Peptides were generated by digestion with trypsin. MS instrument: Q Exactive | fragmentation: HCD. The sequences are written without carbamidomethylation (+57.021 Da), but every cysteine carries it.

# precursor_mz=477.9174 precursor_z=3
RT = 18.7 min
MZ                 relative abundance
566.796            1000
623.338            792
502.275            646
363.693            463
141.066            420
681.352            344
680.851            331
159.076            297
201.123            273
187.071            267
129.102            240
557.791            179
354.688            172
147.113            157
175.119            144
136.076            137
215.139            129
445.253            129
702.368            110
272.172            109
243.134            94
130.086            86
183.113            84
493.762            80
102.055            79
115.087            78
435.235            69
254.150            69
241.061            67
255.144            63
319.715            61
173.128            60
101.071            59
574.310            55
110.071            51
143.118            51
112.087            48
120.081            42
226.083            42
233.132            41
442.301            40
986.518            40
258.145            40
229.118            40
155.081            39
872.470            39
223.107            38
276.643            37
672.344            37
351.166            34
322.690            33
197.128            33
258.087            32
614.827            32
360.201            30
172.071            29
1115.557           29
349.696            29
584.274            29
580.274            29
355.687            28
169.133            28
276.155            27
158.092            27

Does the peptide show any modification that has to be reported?
Nope.

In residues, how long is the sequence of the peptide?
Number of residues: 12.

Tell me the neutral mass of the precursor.
1430.730 Da, the result of (m/z minus 1.00728) times 3.

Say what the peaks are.
101.071 [imm Q] | 102.055 [imm E] | 112.087 [imm R-NH3] | 136.076 [imm Y] | 158.092 [y1-NH3] | 159.076 [a2] | 172.071 [int. NG] | 175.119 [y1] | 187.071 [b2] | 201.123 [int. DI-CO] | 215.139 [int. IE-CO] | 229.118 [int. DI] | 243.134 [int. IE] | 255.144 [y2-NH3] | 272.172 [y2] | 360.201 [y5(2+)] | 435.235 [y3] | 445.253 [y7(2+)] | 493.762 [y8-NH3(2+)] | 502.275 [y8(2+)] | 557.791 [y9-H2O(2+)] | 566.796 [y9(2+)] | 574.310 [y4-NH3] | 614.827 [y10-NH3(2+)] | 623.338 [y10(2+)] | 672.344 [y11-NH3(2+)] | 680.851 [y11(2+)] | 681.352 [y11(2+) M+1] | 702.368 [y5-NH3] | 872.470 [y7-NH3] | 986.518 [y8-NH3] | 1115.557 [y9-NH3]

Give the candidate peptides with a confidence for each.
ADIENGIQRYPR
ID confidence: 99%